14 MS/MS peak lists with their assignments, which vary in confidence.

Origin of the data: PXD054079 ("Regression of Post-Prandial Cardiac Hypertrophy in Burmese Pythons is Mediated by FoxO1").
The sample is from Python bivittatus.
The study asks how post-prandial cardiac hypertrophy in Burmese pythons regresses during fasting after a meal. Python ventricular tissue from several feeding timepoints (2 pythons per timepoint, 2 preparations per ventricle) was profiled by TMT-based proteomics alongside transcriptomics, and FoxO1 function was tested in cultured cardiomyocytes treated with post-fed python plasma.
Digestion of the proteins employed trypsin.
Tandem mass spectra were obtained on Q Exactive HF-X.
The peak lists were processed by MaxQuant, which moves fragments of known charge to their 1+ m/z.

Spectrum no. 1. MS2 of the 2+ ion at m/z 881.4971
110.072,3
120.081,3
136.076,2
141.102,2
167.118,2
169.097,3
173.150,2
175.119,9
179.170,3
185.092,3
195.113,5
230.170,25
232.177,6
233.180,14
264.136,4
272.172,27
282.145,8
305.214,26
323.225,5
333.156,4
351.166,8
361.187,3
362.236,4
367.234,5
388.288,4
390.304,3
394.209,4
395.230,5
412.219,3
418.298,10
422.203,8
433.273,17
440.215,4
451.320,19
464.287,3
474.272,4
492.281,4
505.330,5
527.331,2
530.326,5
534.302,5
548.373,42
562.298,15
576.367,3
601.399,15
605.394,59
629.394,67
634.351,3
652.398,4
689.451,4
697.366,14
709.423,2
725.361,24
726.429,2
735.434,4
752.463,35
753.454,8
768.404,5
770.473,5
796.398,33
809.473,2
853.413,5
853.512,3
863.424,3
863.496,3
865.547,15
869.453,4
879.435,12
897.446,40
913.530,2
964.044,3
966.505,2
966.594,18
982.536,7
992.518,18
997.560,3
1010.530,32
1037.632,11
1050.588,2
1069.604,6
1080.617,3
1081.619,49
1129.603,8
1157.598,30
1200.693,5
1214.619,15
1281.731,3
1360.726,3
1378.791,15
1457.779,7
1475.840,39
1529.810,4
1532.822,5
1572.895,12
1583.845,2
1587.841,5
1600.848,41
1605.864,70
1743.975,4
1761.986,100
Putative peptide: [TMTpro]-PC[Carbamidomethyl]YATLFGPK[TMTpro]
Confidence: very high, 99%
Explained peaks:
120.081,imm. F
136.076,imm. Y
305.214,cleaved tag
433.273,y5^2+
451.320,y1
534.302,a2
548.373,y2
562.298,b2
605.394,y3
697.366,a3
725.361,b3
735.434,y4-17
752.463,y4
768.404,a4
796.398,b4
865.547,y5
869.453,a5
879.435,b5-18
897.446,b5
966.594,y6
982.536,a6
992.518,b6-18
1010.530,b6
1037.632,y7
1129.603,a7
1157.598,b7
1200.693,y8
1214.619,b8
1360.726,y9
1761.986,precursor

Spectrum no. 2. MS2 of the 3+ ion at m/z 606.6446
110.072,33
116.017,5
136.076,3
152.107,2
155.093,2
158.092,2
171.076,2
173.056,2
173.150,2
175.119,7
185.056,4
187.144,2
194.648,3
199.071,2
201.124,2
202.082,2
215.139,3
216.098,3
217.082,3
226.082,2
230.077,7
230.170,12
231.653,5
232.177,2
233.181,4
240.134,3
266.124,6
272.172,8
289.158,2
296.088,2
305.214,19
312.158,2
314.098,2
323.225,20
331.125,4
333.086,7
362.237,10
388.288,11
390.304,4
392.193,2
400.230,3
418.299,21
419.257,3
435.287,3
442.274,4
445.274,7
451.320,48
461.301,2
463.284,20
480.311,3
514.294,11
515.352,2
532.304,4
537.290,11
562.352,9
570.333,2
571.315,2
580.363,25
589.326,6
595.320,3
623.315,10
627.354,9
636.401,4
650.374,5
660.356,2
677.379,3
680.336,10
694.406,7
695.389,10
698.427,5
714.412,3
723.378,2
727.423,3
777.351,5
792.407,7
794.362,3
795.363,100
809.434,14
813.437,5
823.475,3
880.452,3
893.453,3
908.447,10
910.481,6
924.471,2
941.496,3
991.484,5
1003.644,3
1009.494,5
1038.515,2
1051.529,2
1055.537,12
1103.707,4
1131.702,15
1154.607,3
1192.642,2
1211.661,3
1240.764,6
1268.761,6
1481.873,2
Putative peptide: [TMTpro]-GTC[Carbamidomethyl]GDLTNN[Deamidated]EK[TMTpro]
Confidence: moderate, 70%
Runners-up: [TMTpro]-GTC[Carbamidomethyl]GDLTN[Deamidated]NEK[TMTpro] [very low, 25%]
Explained peaks for the first candidate:
173.056,internal GD
187.144,internal LT-28
202.082,internal NN[Deamidated]-28
215.139,internal LT
216.098,internal TN
230.077,internal NN[Deamidated]
305.214,cleaved tag
331.125,internal TNN[Deamidated]
333.086,internal C[Carbamidomethyl]GD
362.237,b1
435.287,a2
445.274,b2-18
451.320,y1
463.284,b2
562.352,y2-18
580.363,y2
595.320,a3
623.315,b3
677.379,y3-18
680.336,b4
695.389,y3
777.351,b5-18
792.407,y4-17
795.363,b5
809.434,y4
880.452,a6
893.453,y5-17
908.447,b6
910.481,y5
991.484,b7-18
1009.494,b7

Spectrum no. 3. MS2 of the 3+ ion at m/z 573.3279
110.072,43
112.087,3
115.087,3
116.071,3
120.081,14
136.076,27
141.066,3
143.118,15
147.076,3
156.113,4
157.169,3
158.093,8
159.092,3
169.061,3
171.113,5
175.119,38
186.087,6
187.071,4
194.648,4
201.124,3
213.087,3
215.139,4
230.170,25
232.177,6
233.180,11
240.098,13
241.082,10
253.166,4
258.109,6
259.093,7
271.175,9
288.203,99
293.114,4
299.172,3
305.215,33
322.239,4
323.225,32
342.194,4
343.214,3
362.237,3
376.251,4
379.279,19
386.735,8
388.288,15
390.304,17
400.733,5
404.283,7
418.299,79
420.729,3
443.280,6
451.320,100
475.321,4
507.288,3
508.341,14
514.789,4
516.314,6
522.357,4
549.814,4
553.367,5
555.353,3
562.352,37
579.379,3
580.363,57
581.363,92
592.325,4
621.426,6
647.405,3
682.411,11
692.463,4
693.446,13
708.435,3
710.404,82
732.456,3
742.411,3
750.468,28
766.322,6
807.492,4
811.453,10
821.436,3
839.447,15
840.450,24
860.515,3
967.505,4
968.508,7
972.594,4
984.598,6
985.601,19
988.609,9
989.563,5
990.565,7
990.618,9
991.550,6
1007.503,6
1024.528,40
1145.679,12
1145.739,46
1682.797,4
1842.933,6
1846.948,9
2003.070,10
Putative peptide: [TMTpro]-IYEEQGLEK[TMTpro] at M+1
Confidence: very high, 99%
Explained peaks:
136.076,imm. Y
143.118,internal GL-28
158.093,internal QG-28
171.113,internal GL
186.087,internal QG
240.098,internal EQ-18
241.082,internal EE-18
258.109,internal EQ
259.093,internal EE
293.114,internal YE
299.172,internal QGL
305.215,cleaved tag
390.304,a1
418.299,b1
451.320,y1
553.367,a2
562.352,y2-18
580.363,y2
581.363,b2
682.411,a3
693.446,y3
710.404,b3
732.456,y4-18
750.468,y4
811.453,a4
821.436,b4-18
839.447,b4
840.450,b4 isotope
860.515,y5-18
967.505,b5
968.508,b5 isotope
989.563,y6-18
990.565,y6-18 isotope
1007.503,b6-17
1024.528,b6

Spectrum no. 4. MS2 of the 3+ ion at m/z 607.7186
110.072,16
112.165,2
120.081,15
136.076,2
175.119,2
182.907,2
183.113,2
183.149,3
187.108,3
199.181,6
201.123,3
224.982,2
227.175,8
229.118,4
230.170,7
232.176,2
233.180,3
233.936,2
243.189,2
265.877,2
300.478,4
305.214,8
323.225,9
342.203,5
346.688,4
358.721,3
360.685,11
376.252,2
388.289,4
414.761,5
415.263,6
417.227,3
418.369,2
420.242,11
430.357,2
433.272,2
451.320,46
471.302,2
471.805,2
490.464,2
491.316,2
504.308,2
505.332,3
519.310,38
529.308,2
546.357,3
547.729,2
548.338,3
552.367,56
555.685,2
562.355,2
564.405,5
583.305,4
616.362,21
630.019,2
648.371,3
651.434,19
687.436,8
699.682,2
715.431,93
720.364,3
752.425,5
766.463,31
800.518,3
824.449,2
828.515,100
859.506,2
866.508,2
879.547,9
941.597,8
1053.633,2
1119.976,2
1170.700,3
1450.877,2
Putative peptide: [TMTpro]-DVPVLILDVTK[TMTpro] at M+1
Confidence: very high, 99%
Explained peaks:
183.113,internal VT-18
199.181,internal LI-28
201.123,internal VT
227.175,internal LI
229.118,internal LD
305.214,cleaved tag
342.203,internal ILD
420.242,b1
451.320,y1
491.316,a2
519.310,b2
552.367,y2
616.362,b3
651.434,y3
687.436,a4
715.431,b4
766.463,y4
800.518,a5
828.515,b5
879.547,y5
941.597,b6

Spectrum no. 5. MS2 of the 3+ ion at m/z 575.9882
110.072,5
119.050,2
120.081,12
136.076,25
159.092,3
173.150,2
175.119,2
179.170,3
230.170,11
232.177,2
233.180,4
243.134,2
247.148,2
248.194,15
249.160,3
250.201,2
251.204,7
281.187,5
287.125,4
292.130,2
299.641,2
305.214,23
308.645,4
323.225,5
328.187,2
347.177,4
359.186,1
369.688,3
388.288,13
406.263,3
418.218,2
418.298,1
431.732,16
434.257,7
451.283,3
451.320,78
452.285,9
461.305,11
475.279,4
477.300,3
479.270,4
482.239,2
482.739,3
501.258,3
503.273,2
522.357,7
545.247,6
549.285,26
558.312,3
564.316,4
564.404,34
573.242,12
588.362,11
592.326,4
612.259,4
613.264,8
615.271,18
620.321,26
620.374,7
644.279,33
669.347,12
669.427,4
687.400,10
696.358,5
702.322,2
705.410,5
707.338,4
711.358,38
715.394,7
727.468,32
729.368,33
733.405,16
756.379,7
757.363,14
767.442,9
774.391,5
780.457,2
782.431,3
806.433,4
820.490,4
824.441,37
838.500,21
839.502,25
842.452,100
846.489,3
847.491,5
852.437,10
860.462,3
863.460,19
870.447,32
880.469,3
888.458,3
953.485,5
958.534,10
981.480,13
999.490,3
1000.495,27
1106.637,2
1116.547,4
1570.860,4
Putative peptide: [TMTpro]-EDAILEYLK[TMTpro] with an aluminium ion in place of three protons (+23.958 Da); the site is not settled
Confidence: high, 90%
Explained peaks:
136.076,imm. Y
305.214,cleaved tag
406.263,a1
431.732,y4-18^2+
434.257,b1
451.320,y1
549.285,b2
564.404,y2
592.326,a3
620.321,b3
705.410,a4
715.394,b4-18
727.468,y3
733.405,b4
846.489,b5
880.469,y4
981.480,b6-18
999.490,b6
1106.637,y6

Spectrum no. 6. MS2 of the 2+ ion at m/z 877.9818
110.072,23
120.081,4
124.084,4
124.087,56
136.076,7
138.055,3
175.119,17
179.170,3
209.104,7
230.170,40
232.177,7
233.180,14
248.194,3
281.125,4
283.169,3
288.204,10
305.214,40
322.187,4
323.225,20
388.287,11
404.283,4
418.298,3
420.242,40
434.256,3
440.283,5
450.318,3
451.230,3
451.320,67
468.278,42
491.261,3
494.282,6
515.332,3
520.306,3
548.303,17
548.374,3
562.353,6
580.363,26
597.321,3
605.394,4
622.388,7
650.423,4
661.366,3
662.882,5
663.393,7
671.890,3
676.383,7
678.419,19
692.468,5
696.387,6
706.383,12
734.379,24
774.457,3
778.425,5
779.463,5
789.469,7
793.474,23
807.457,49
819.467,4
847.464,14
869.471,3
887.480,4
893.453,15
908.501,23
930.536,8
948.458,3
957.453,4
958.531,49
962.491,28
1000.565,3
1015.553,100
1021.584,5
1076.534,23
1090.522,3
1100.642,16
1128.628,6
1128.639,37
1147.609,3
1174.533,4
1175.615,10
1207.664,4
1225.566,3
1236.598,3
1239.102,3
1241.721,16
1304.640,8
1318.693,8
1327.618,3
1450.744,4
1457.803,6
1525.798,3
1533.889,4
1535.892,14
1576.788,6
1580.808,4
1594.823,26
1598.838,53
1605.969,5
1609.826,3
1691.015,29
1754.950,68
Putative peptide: [TMTpro]-N[Deamidated]QWIDNVEK[TMTpro]
Confidence: very high, 99%
Explained peaks:
305.214,cleaved tag
420.242,b1
451.320,y1
520.306,a2
548.303,b2
562.353,y2-18
580.363,y2
706.383,a3
734.379,b3
793.474,y4
819.467,a4
847.464,b4
869.471,precursor-17^2+
908.501,y5
962.491,b5
1021.584,y6
1076.534,b6
1207.664,y7
1304.640,b8
1318.693,y8-17
1754.950,precursor

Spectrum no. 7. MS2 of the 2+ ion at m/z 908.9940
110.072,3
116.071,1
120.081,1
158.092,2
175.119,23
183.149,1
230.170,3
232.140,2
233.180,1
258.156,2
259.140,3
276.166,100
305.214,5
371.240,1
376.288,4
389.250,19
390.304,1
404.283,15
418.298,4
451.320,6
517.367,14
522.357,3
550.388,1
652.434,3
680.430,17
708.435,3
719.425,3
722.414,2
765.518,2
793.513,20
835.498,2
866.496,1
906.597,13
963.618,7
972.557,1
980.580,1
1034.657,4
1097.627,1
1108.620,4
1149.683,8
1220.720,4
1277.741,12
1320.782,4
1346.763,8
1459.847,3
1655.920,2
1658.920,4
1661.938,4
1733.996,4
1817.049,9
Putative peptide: [TMTpro]-VLYLLGADAGC[Trioxidation]ITR
Confidence: high, 90%
Explained peaks:
158.092,y1-17
175.119,y1
258.156,y2-18
259.140,y2-17
276.166,y2
305.214,cleaved tag
371.240,y3-18
376.288,a1
389.250,y3
404.283,b1
517.367,b2
652.434,a3
680.430,b3
765.518,a4
793.513,b4
906.597,b5
963.618,b6
1034.657,b7
1149.683,b8
1220.720,b9
1277.741,b10

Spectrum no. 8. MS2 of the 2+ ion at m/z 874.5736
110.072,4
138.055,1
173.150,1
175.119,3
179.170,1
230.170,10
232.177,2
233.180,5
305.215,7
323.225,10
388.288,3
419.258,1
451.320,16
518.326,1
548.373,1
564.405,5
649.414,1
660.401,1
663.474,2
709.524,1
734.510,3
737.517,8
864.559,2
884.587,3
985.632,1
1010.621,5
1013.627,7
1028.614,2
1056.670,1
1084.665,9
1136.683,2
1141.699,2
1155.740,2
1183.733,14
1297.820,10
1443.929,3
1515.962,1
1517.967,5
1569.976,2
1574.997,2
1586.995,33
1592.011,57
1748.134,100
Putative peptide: [TMTpro]-K[TMTpro]FEAVIK[TMTpro] at M+1
Confidence: very high, 99%
Explained peaks:
305.215,cleaved tag
451.320,y1
564.405,y2
663.474,y3
709.524,a1
734.510,y4
737.517,b1
884.587,b2
985.632,a3
1010.621,y6
1013.627,b3
1056.670,a4
1084.665,b4
1155.740,a5
1183.733,b5

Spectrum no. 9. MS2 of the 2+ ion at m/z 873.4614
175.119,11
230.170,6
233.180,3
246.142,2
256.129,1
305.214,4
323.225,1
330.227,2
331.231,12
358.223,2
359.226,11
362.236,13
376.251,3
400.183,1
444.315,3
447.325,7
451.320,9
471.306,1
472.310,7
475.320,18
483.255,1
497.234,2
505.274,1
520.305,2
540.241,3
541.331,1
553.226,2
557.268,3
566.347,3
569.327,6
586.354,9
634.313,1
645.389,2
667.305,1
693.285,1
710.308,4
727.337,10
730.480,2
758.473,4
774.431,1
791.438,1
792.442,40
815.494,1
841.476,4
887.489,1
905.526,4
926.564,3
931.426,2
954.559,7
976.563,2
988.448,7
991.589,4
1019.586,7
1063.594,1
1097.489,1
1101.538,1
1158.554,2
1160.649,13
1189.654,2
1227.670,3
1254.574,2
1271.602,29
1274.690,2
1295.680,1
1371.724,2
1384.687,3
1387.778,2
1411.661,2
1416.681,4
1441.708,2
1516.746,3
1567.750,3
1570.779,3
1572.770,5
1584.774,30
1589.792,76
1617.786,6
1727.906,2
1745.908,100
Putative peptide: [TMTpro]-GLP[Oxidation]GIGGFP[Oxidation]GPP[Oxidation]GDR
Confidence: moderate, 70%
Runners-up: something unlisted [very low, 30%]
Explained peaks:
175.119,y1
305.214,cleaved tag
362.236,b1
447.325,a2
475.320,b2
540.241,y5-17
553.226,internal P[Oxidation]GPP[Oxidation]GD
557.268,y5
645.389,b4
710.308,y7-17
727.337,y7
730.480,a5
758.473,b5
815.494,b6
931.426,y9
988.448,y10
991.589,a8
1019.586,b8
1101.538,y11
1158.554,y12
1189.654,b10
1254.574,y13-17
1271.602,y13
1384.687,y14
1745.908,precursor

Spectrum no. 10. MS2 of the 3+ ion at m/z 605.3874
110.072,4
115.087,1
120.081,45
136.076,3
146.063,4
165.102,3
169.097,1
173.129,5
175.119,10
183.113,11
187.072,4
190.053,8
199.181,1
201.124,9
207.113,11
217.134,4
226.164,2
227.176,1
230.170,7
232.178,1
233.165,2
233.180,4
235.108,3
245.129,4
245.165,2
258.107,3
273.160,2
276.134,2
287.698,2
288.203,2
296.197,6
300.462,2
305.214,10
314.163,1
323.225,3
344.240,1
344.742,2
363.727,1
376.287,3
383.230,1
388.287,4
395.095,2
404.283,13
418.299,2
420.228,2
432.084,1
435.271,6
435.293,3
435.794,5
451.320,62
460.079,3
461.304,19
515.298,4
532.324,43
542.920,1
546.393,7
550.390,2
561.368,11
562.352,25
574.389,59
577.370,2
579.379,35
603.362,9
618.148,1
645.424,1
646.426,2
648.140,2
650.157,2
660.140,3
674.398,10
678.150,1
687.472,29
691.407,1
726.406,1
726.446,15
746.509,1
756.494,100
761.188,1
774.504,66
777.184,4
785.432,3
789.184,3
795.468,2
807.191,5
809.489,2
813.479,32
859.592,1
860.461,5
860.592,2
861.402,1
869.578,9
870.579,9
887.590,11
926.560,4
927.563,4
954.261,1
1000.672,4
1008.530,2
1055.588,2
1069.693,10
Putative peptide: [TMTpro]-VGIISILSFQK[TMTpro] at M+1
Confidence: very high, 99%
Explained peaks:
120.081,imm. F
173.129,internal IS-28
183.113,internal IS-18
199.181,internal II-28
201.124,internal IS
207.113,internal SF-28
226.164,y1^2+
227.176,internal II
235.108,internal SF
276.134,internal FQ
305.214,cleaved tag
363.727,y3^2+
376.287,a1
404.283,b1
451.320,y1
461.304,b2
546.393,a3
561.368,y2-18
562.352,y2-17
574.389,b3
579.379,y2
687.472,b4
726.446,y3
746.509,a5
756.494,b5-18
774.504,b5
795.468,y4-18
813.479,y4
859.592,a6
860.592,a6 isotope
869.578,b6-18
870.579,b6-18 isotope
887.590,b6
926.560,y5
927.563,y5 isotope
1000.672,b7
1069.693,b8-18

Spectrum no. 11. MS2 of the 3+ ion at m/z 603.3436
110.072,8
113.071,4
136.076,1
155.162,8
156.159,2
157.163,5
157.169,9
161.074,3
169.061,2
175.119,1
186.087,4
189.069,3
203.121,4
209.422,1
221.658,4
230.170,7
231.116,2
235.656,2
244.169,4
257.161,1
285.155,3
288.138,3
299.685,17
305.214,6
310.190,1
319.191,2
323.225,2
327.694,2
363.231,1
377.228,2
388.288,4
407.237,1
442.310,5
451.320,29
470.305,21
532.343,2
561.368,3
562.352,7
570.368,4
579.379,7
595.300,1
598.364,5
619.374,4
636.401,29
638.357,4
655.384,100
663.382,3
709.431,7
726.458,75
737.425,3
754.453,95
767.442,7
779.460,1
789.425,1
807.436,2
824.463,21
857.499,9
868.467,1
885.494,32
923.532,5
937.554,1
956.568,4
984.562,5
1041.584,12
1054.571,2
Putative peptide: no reliable match

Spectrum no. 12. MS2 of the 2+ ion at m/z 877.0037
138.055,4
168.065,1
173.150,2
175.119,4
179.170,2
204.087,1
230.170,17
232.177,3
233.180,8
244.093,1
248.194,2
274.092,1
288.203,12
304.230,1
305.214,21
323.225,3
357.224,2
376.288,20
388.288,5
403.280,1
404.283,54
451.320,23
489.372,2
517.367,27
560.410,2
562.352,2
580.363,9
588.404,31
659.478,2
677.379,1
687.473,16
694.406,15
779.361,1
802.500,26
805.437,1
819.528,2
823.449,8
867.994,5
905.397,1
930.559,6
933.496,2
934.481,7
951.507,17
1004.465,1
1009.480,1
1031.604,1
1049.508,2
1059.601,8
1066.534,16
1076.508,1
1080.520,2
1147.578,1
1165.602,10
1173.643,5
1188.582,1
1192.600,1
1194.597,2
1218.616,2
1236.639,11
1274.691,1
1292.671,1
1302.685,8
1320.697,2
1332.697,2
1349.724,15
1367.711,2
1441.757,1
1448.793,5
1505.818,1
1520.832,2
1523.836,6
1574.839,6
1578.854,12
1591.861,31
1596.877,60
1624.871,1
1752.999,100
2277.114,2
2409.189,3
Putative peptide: [TMTpro]-VLAVN[Deamidated]QENEK[TMTpro]
Confidence: very high, 99%
Explained peaks:
244.093,internal N[Deamidated]Q
305.214,cleaved tag
376.288,a1
404.283,b1
451.320,y1
489.372,a2
517.367,b2
560.410,a3
562.352,y2-18
580.363,y2
588.404,b3
659.478,a4
677.379,y3-17
687.473,b4
694.406,y3
802.500,b5
805.437,y4-18
823.449,y4
867.994,precursor-18^2+
930.559,b6
933.496,y5-18
934.481,y5-17
951.507,y5
1031.604,a7
1049.508,y6-17
1059.601,b7
1066.534,y6
1165.602,y7
1173.643,b8
1236.639,y8
1274.691,a9
1302.685,b9
1332.697,y9-17
1349.724,y9
1752.999,precursor

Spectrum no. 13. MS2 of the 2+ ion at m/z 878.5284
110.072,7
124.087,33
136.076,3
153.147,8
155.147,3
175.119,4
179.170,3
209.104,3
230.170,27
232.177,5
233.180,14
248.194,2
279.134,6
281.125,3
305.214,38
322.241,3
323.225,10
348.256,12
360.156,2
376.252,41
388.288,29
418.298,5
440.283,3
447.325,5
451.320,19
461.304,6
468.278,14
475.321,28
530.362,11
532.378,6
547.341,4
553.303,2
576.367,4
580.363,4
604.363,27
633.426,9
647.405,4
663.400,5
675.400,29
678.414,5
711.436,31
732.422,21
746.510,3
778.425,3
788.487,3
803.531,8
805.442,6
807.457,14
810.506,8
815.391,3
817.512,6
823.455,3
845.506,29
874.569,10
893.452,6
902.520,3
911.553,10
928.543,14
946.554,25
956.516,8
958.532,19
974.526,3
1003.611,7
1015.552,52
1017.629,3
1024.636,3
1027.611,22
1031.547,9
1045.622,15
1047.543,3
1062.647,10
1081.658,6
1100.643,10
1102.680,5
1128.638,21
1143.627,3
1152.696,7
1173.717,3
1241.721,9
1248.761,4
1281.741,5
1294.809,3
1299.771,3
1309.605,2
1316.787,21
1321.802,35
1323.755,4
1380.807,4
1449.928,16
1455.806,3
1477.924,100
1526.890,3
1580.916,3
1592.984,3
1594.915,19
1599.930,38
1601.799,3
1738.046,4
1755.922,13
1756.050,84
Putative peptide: [TMTpro]-AVEAGLTVK[TMTpro]PY
Confidence: very high, 99%
Explained peaks:
136.076,imm. Y
279.134,y2
305.214,cleaved tag
348.256,a1
376.252,b1
447.325,a2
475.321,b2
576.367,a3
604.363,b3
633.426,internal TVK[TMTpro]
647.405,a4
675.400,b4
711.436,y3
732.422,b5
746.510,internal LTVK[TMTpro]
810.506,y4
817.512,a6
845.506,b6
911.553,y5
928.543,b7-18
946.554,b7
1017.629,a8
1024.636,y6
1027.611,b8-18
1045.622,b8
1081.658,y7
1152.696,y8
1281.741,y9
1380.807,y10
1449.928,a9
1477.924,b9
1756.050,precursor

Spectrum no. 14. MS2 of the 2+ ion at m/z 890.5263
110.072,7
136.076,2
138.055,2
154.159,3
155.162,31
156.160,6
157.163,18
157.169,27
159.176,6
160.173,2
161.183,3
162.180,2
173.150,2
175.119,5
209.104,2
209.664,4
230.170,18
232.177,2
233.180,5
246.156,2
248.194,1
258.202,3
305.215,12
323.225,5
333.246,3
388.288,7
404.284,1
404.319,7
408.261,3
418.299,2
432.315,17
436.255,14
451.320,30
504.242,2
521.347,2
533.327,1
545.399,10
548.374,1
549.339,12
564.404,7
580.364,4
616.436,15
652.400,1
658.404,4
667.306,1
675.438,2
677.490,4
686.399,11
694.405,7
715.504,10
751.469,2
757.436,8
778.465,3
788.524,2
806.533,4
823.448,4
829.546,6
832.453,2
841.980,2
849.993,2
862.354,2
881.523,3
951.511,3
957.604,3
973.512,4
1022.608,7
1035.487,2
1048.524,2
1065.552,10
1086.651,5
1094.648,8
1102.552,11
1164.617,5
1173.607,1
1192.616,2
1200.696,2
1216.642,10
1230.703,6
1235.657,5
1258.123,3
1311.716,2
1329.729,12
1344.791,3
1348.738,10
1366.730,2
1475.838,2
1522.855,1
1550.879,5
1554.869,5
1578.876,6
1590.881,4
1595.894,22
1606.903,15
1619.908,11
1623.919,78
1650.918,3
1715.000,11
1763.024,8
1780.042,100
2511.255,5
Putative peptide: [TMTpro]-MLHASEELLK[TMTpro] at M+1
Confidence: high, 90%
Explained peaks:
110.072,imm. H
305.215,cleaved tag
408.261,a1
436.255,b1
451.320,y1
521.347,a2
549.339,b2
564.404,y2
658.404,a3
677.490,y3
686.399,b3
757.436,b4
788.524,y4-18
806.533,y4
973.512,b6
1022.608,y6
1102.552,b7
1230.703,y8